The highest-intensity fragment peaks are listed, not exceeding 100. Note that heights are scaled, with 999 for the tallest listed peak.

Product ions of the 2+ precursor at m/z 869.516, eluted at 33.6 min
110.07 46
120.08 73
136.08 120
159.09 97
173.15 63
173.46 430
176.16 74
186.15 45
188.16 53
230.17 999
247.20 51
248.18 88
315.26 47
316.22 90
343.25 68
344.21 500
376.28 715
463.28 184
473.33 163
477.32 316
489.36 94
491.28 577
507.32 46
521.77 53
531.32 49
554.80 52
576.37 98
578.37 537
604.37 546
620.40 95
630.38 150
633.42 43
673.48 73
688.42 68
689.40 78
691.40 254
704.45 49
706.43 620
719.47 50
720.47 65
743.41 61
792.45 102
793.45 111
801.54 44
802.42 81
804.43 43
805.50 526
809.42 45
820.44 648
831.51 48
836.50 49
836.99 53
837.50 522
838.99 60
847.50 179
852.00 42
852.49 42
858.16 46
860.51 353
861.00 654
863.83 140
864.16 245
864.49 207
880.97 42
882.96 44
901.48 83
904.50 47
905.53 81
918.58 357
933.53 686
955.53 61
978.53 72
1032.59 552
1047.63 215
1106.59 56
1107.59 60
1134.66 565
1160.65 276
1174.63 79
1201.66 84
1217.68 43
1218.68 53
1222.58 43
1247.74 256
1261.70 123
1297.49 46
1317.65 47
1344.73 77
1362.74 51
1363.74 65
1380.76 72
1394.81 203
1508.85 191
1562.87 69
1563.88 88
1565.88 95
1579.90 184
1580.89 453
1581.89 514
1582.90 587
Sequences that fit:
1. [+229.1629]-NFLSELVQTTK[+229.1629] | almost certain
Modifications: a TMT 6/10/11-plex tag on the N-terminus and a TMT 6/10/11-plex tag on K11; Elemental formula: C73[13C]8H134N16[15N]2O23; Share of listed intensity explained: 62%; Bond coverage: 10 of 10; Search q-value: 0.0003; From protein: Regulator of G-protein signaling 22 (RGS22, Q8NE09); Protein positions: 364-374; Neutral mass: 1737.017 Da
Fragment ions: imm(F) at 120.08, cleaved tag at 230.17, a1 at 316.22, b1 at 344.21, y1 at 376.28, a2 at 463.28, y2 at 477.32, b2 at 491.28, a3 at 576.37, y3 at 578.37, b3 at 604.37, y4-H2O at 688.42, y4-NH3 at 689.40, b4 at 691.40, y4 at 706.43, a5 at 792.45, b5-H2O at 802.42, y5 at 805.50, b5 at 820.44, precursor-H2O²⁺ at 860.51, precursor-NH3²⁺ at 861.00, a6 at 905.53, y6 at 918.58, b6 at 933.53, b7 at 1032.59, y7 at 1047.63, y8 at 1134.66, b8 at 1160.65, y9 at 1247.74, b9 at 1261.70, b10-H2O at 1344.73, b10 at 1362.74, b10+i at 1363.74, y10 at 1394.81

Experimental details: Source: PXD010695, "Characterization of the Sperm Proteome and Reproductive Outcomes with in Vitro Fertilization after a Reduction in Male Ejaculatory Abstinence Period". Species sampled: Homo sapiens. Recorded for this sample: material: sperm from semen; clinical group: normal. The protease here was trypsin. How were the spectra acquired? On Orbitrap Fusion, using HCD.